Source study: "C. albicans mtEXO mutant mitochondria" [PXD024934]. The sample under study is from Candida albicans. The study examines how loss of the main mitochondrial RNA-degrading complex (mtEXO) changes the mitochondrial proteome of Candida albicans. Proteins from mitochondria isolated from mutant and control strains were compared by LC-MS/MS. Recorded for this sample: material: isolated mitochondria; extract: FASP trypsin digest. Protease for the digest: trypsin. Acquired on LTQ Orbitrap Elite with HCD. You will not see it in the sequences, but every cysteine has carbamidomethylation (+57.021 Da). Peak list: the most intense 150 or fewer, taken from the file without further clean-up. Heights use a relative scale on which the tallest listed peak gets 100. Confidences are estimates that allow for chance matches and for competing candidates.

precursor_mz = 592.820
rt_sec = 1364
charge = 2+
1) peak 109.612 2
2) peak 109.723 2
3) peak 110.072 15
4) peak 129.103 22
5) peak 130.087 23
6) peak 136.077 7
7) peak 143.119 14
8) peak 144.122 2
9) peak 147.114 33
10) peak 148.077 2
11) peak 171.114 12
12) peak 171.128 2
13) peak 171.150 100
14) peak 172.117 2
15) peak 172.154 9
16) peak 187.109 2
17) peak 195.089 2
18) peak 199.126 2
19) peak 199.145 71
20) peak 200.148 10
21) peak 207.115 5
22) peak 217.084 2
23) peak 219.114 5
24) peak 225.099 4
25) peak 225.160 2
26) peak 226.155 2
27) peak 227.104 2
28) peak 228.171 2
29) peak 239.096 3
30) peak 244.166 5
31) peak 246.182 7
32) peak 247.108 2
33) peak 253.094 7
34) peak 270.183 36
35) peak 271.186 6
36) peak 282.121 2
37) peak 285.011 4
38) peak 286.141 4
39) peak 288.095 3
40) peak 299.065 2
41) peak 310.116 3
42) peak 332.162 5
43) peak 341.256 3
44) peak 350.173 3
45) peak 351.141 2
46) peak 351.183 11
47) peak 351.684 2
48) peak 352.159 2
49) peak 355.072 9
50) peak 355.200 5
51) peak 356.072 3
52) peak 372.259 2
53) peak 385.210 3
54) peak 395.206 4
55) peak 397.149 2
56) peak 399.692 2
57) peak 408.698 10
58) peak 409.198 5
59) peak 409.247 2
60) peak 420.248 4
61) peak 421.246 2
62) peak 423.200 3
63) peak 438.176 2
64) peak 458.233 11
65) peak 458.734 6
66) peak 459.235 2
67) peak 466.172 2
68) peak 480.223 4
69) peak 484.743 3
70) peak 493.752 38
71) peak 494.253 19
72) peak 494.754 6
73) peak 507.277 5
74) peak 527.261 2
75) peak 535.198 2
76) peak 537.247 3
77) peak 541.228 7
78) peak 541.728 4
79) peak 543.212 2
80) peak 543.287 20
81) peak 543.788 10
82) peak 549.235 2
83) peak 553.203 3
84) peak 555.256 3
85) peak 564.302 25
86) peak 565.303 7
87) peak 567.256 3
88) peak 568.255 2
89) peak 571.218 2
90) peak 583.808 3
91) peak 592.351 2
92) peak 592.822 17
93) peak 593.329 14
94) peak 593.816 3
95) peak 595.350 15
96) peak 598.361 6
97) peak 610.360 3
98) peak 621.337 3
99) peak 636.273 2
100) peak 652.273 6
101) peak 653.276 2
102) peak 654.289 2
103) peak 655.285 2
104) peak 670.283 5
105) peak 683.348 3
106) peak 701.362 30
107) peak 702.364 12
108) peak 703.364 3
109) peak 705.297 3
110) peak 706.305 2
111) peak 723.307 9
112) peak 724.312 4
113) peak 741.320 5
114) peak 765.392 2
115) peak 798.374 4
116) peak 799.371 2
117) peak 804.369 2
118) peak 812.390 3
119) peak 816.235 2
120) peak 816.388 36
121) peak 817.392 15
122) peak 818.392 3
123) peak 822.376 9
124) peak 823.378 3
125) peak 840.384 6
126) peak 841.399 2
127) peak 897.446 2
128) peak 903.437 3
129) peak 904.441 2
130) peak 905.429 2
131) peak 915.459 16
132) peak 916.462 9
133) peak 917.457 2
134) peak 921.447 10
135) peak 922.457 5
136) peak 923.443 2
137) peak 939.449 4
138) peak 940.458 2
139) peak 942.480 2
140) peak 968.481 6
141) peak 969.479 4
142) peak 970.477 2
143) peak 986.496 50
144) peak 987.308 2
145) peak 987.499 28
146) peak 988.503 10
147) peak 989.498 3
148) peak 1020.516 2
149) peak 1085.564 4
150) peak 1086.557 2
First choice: VVAVDHGSSSVK, 99%
Modifications: none
Calculated monoisotopic mass: 1183.6197 Da
Cleavages seen: 10 of 11
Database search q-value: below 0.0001
From protein: Pyrimidine-specific carbamoyl phosphate synthase-aspartate carbamoyl transferase (URA2, A0A1D8PTD1)
Taxon: Candida albicans
Residues whose order the peaks leave open: none
Annotated peaks:
  110.07 imm. H
  129.10 y1-H2O
  130.09 y1-NH3
  143.12 int. VA-CO
  144.12 int. VA-CO M+1
  147.11 y1
  171.11 int. VA
  171.15 a2
  172.12 int. VA M+1
  172.15 a2 M+1
  187.11 int. SV
  195.09 int. HG
  199.15 b2
  200.15 b2 M+1
  225.10 int. DH-CO
  228.17 y2-H2O
  246.18 y2
  253.09 int. DH
  270.18 b3
  271.19 b3 M+1
  282.12 int. HGS
  286.14 int. AVD
  310.12 int. DHG
  351.18 y7²⁺
  351.68 y7²⁺ M+1
  385.21 int. VAVD
  397.15 int. DHGS
  399.69 y8-H2O²⁺
  408.70 y8²⁺
  409.20 y8²⁺ M+1
  420.25 y4
  423.20 int. AVDH
  458.23 y9²⁺
  458.73 y9²⁺ M+1
  459.24 y9²⁺ M+2
  484.74 y10-H2O²⁺
  493.75 y10²⁺
  494.25 y10²⁺ M+1
  494.75 y10²⁺ M+2
  507.28 y5
  543.29 y11²⁺
  543.79 y11²⁺ M+1
  564.30 y6
  565.30 y6 M+1
  592.82 parent²⁺
  593.33 parent²⁺ M+1
  621.34 b6
  683.35 y7-H2O
  701.36 y7
  702.36 y7 M+1
  703.36 y7 M+2
  765.39 b8
  798.37 y8-H2O
  799.37 y8-H2O M+1
  816.39 y8
  817.39 y8 M+1
  818.39 y8 M+2
  897.45 y9-H2O
  915.46 y9
  916.46 y9 M+1
  917.46 y9 M+2
  921.45 b10-H2O
  922.46 b10-H2O M+1
  968.48 y10-H2O
  969.48 y10-H2O M+1
  970.48 y10-H2O M+2
  986.50 y10
  987.50 y10 M+1
  988.50 y10 M+2
  989.50 y10 M+3
  1020.52 b11-H2O
  1085.56 y11